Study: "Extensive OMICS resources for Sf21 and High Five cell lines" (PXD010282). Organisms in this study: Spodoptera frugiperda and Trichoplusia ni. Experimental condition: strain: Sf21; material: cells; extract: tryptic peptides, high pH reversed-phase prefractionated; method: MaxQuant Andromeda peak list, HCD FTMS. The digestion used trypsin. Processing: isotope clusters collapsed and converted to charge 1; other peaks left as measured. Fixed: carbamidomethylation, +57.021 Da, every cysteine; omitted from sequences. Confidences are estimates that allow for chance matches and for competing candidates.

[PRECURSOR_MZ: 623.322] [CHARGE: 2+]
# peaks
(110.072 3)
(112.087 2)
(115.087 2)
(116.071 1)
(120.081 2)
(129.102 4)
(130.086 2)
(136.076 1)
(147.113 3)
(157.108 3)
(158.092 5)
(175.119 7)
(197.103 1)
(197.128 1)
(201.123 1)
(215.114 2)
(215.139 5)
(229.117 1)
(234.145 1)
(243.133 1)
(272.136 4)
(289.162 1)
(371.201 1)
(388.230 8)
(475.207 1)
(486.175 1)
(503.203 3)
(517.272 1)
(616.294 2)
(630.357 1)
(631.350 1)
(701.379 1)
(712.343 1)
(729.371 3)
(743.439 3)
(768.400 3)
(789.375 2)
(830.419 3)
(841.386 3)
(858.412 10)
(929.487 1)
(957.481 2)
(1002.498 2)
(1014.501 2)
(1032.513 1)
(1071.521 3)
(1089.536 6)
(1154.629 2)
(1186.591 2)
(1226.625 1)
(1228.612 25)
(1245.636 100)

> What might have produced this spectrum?
1) RGCELLEVGGR: 99%

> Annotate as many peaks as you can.
imm(R-NH3) 112.087
y1-H2O 157.108
y1-NH3 158.092
y1 175.119
b2-NH3 197.103
y2-NH3 215.114
y3-NH3 272.136
y3 289.162
y4-NH3 371.201
y4 388.230
a4 475.207
b4-NH3 486.175
b4 503.203
y5 517.272
y6 630.357
a6 701.379
b6-NH3 712.343
b6 729.371
y7 743.439
a7 830.419
b7-NH3 841.386
b7 858.412
a8 929.487
b8 957.481
b9 1014.501
y9 1032.513
b10 1071.521
y10 1089.536
p 1245.636